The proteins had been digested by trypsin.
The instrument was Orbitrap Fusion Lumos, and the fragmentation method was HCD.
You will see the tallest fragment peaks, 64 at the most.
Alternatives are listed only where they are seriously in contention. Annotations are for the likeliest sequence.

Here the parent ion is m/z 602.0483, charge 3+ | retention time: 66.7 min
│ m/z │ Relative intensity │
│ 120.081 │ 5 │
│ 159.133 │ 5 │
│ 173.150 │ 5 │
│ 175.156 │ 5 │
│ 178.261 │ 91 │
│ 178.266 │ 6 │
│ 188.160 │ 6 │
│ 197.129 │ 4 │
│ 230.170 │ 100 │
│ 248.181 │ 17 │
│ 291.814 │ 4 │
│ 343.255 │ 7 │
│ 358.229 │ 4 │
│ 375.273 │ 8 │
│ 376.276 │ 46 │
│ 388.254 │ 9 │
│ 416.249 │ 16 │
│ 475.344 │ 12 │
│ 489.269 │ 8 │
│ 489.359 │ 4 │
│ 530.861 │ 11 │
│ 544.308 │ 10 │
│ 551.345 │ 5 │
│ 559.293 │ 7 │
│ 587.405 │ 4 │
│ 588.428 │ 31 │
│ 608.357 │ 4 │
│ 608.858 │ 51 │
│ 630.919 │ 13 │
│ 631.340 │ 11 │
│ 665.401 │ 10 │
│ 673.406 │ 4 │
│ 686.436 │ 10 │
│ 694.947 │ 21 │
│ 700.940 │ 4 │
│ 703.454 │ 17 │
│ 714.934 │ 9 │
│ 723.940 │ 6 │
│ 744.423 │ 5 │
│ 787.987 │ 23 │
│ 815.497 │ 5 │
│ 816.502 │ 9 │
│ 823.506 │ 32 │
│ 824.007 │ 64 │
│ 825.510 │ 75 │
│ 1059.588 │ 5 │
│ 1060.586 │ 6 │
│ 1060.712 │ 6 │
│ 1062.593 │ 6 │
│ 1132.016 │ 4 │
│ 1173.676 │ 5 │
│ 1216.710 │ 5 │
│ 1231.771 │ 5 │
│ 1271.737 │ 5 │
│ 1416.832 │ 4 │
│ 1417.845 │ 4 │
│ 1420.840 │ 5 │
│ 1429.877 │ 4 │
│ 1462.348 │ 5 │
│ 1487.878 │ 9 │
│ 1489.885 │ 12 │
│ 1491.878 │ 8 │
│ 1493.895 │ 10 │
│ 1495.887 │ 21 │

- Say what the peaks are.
  376.276 y1 +K(+229.16), 475.344 y2 +V, 588.428 y3 +L, 703.454 y4 +D, 1060.712 y5 +K(+229.16), 530.861 y5++, 587.405 y6++ +L, 630.919 y7++ +S, 694.947 y8++ +Q, 416.249 b1 +(+229.16)-W, 544.308 b2 +Q, 631.340 b3 +S, 744.423 b4 +L, 551.345 b5++ +K(+229.16), 1216.710 b6 +D, 608.858 b6++, 665.401 b7++ +L, 714.934 b8++ +V, 388.254 a1, 673.406 int. SLK(+229.16)D, 686.436 int. QSLK(+229.16), 230.170 cleaved tag

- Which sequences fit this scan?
  (+229.16)-WQSLK(+229.16)DLVK(+229.16)
ID confidence: 99%

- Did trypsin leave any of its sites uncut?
  Uncut after K5; total 1.

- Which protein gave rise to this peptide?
  Heterogeneous nuclear ribonucleoprotein M (Hnrnpm, A0A9J7JJE4), residues 84 to 92; it is shared, with other genes numbering 8.

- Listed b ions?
  b1, b2, b3, b4, b5, b6, b7 and b8.

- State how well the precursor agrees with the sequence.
  Compared with the calculated m/z (602.0482), the error amounts to +0.2 ppm.